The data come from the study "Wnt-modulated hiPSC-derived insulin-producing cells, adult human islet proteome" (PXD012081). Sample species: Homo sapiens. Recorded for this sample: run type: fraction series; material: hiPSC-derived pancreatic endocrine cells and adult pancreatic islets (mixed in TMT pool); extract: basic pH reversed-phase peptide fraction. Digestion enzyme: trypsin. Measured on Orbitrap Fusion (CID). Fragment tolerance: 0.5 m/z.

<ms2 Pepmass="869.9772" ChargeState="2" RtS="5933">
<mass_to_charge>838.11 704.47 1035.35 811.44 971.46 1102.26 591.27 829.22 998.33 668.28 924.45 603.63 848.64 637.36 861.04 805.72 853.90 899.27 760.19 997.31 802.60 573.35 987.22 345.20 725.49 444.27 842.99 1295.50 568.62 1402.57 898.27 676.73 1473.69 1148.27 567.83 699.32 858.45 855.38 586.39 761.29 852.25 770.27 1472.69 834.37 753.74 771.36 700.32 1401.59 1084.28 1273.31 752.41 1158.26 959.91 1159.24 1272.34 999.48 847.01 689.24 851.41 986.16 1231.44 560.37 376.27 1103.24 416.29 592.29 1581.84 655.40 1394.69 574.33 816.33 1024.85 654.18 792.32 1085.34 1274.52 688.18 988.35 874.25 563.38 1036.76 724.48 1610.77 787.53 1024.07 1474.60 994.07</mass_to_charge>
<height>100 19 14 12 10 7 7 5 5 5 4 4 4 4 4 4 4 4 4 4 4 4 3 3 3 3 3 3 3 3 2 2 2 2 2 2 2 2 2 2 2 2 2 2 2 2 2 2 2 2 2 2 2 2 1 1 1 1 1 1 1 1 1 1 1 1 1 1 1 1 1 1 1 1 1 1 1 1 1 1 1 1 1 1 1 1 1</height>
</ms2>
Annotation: b1 345.20; b2 444.27; b3-H2O 573.35; b3-H2O 13C 574.33; b3 591.27; b3 13C 592.29; y3 637.36; b4 704.47; parent-H2O 2+ 861.04; y7 1035.35; y9 1295.50
Interpretation: (tmt)-DVFLPSVDNM(ox)K(tmt)
Estimated probability: 99%
Mods: a TMT 6/10/11-plex tag on the N-terminus, oxidation on M10 and a TMT 6/10/11-plex tag on K11
Chemical formula: C72[13C]8H129N15[15N]2O23S
Precursor error: +1.2 ppm
Backbone bonds with an ion: 5 of 10
Source protein: VIP36-like protein (LMAN2L, Q9H0V9)
Protein positions: 288-298